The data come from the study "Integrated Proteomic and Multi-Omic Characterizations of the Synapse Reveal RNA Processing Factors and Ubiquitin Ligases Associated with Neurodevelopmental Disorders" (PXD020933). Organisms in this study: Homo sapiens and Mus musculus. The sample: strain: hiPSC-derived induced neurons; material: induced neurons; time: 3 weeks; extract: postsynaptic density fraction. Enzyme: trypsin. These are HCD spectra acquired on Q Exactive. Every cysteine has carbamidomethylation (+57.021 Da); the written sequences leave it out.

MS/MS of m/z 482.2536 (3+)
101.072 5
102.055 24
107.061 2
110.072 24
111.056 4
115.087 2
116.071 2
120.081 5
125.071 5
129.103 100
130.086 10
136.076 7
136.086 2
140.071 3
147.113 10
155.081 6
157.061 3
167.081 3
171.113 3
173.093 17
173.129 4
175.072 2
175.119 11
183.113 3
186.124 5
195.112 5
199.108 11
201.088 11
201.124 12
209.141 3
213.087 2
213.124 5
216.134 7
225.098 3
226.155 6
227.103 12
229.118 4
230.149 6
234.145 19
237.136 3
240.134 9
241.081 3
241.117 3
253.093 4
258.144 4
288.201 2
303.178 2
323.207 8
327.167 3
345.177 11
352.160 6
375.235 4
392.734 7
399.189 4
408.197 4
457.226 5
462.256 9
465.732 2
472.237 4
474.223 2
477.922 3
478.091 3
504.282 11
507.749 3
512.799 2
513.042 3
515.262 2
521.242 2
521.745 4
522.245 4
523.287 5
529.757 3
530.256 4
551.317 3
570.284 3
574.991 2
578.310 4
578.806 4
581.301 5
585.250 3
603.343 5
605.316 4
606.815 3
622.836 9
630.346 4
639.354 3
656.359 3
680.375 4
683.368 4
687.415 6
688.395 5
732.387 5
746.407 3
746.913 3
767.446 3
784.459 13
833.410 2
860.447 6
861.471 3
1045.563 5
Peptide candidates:
1. AEAQGKQEVESLR [firm]
Mods: none
Formula: C59H101N19O23
Calculated mass: 1443.7318 Da
Bond coverage: 9 of 12
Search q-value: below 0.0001
Protein match: CAP-Gly domain-containing linker protein 2 (CLIP2, Q9UDT6)
Protein positions: 772-784
Residues whose order the peaks leave open: A1-E2, A3-Q4, G5-K6
Assigned peaks: E immonium at 102.055, a2 at 173.093, y4 at 504.282, b2 at 201.088, y1 at 175.119, y11^2 at 622.836, y7 at 860.447, Q immonium at 101.072, y9^2 at 523.287, y5 at 603.343, y6 at 732.387, y9 at 1045.563, y10-17^2 at 578.806, y10-18^2 at 578.310, y3 at 375.235, y2 at 288.201